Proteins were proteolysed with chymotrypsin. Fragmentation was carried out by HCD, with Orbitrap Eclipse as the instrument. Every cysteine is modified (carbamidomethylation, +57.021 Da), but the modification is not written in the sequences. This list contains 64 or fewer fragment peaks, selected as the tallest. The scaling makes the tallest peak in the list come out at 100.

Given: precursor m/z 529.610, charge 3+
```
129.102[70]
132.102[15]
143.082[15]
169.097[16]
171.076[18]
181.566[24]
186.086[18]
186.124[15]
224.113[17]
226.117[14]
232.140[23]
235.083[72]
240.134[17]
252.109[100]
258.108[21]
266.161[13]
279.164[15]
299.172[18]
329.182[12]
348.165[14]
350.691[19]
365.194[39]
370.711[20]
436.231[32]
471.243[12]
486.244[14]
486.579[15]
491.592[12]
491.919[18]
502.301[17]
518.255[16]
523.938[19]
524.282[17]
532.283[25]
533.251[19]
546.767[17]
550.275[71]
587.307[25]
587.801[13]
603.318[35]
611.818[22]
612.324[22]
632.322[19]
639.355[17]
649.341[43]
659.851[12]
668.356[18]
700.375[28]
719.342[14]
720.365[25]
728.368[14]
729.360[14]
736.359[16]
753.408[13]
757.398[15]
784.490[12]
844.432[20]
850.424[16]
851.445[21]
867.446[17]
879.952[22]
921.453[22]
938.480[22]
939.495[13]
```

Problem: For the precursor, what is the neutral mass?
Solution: 1585.808 Da, found by subtracting 1.00728 from the m/z and multiplying the difference by 3.

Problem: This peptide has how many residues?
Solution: Number of residues: 14.

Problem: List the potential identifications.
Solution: NHLANVANNHKQNL (confident)

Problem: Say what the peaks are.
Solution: {"y1": 132.102, "internal AN": 186.086, "a2": 224.113, "b2-NH3": 235.083, "b2": 252.109, "internal HK": 266.161, "internal LAN": 299.172, "b3-NH3": 348.165, "b3": 365.194, "b4": 436.231, "y4": 502.301, "parent-NH3(3+)": 523.938, "b5-NH3": 533.251, "b5": 550.275, "y11(2+)": 611.818, "y11(2+) M+1": 612.324, "b6-NH3": 632.322, "y5": 639.355, "b6": 649.341, "y12-NH3(2+)": 659.851, "y12(2+)": 668.356, "b13(2+)": 728.368, "y6": 753.408, "y7-NH3": 850.424, "y7": 867.446, "y8-NH3": 921.453, "y8": 938.480}

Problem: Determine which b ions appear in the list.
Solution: b2, b3, b4, b5, b6 and b13.